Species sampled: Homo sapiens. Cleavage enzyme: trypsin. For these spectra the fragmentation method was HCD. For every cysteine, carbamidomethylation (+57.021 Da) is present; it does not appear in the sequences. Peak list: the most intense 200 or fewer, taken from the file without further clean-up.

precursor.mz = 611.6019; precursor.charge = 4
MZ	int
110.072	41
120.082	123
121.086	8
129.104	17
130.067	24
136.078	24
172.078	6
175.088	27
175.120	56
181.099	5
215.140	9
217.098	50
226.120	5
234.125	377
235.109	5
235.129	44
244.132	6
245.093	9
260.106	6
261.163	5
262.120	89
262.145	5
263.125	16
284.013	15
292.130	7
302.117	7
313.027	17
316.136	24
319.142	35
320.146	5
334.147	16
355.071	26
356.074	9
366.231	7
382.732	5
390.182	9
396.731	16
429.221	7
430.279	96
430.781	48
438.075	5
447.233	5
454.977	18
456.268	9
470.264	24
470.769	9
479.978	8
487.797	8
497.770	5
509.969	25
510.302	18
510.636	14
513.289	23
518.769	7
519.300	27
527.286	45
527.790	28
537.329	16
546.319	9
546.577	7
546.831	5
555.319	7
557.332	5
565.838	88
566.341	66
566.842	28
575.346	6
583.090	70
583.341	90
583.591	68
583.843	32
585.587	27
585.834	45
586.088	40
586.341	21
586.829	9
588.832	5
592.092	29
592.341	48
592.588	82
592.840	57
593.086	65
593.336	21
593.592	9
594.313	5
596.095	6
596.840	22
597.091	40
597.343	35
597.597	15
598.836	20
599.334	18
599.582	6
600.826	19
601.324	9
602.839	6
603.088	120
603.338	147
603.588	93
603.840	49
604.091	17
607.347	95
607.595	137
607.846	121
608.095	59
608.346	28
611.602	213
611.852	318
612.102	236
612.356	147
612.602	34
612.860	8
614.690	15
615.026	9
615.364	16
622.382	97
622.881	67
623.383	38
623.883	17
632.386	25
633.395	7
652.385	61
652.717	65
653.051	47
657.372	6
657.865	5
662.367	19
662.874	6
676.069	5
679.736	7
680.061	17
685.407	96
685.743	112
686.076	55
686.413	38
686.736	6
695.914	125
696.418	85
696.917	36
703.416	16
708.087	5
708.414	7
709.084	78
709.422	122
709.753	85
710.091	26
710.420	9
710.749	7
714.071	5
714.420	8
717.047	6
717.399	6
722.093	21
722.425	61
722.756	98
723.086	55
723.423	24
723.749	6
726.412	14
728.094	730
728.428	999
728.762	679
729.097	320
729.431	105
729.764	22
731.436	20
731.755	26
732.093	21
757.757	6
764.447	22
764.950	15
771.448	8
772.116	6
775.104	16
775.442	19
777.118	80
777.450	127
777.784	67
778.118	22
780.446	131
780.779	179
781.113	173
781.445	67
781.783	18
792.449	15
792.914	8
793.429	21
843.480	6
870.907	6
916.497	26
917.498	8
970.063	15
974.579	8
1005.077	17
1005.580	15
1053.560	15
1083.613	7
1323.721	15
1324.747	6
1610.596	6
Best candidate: NFGAVLRSAHFLGVDKVITSRR
Est. probability: 99%
Chemical formula: C109H179N35O29
Calculated monoisotopic mass: 2442.3608 Da
Backbone bonds with an ion: 18 of 21
Protein: rRNA methyltransferase 1, mitochondrial (MRM1, Q6IN84)
Protein positions: 158-179
Organism: Homo sapiens
Neutral mass: 2442.378 Da
Order not fixed by the main ion series: S8-A9, T19-R21
Assignments: 175.120 = y1, 519.300 = y4, 632.386 = y5, 366.231 = y6^2, 430.279 = y7^2, 974.579 = y8, 487.797 = y8^2, 537.329 = y9^2, 565.838 = y10^2, 622.382 = y11^2, 695.914 = y12^2, 764.447 = y13^2, 509.969 = y13^3, 843.480 = y15^2, 614.690 = y16^3, 652.385 = y17^3, 685.407 = y18^3, 709.084 = y19^3, 728.094 = y20^3, 546.319 = y20^4, 777.118 = y21^3, 583.090 = y21^4, 262.120 = b2, 319.142 = b3, 390.182 = b4, 916.497 = b9, 1053.560 = b10, 527.286 = b10^2, 600.826 = b11^2, 792.914 = b15^2, 615.364 = y5-17, 557.332 = y10-17^2, 245.093 = b2-17, 302.117 = b3-17, 518.769 = b10-17^2, 234.125 = a2, 607.347 = prec-17^4, 611.602 = prec^4, 215.140 = int. IT, 244.132 = int. DK, 261.163 = int. FL, 110.072 = immonium H, 120.082 = immonium F, 121.086 = immonium F M+1, 235.129 = a2 M+1, 263.125 = b2 M+1, 320.146 = b3 M+1, 430.781 = y7^2 M+1, 510.302 = y13^3 M+1, 510.636 = y13^3 M+2, 527.790 = b10^2 M+1, 566.341 = y10^2 M+1, 566.842 = y10^2 M+2, 583.341 = y21^4 M+1, 583.591 = y21^4 M+2, 583.843 = y21^4 M+3, 601.324 = b11^2 M+1, 607.595 = prec-17^4 M+1, 607.846 = prec-17^4 M+2, 608.095 = prec-17^4 M+3, 611.852 = prec^4 M+1, 612.102 = prec^4 M+2, 612.356 = prec^4 M+3, 615.026 = y16^3 M+1, 622.881 = y11^2 M+1, 623.383 = y11^2 M+2, 623.883 = y11^2 M+3, 633.395 = y5 M+1, 652.717 = y17^3 M+1, 653.051 = y17^3 M+2, 685.743 = y18^3 M+1, 686.076 = y18^3 M+2, 686.413 = y18^3 M+3, 696.418 = y12^2 M+1, 696.917 = y12^2 M+2, 709.422 = y19^3 M+1, 709.753 = y19^3 M+2, 710.091 = y19^3 M+3, 728.428 = y20^3 M+1, 728.762 = y20^3 M+2, 729.097 = y20^3 M+3, 764.950 = y13^2 M+1, 777.450 = y21^3 M+1, 777.784 = y21^3 M+2, 778.118 = y21^3 M+3, 917.498 = b9 M+1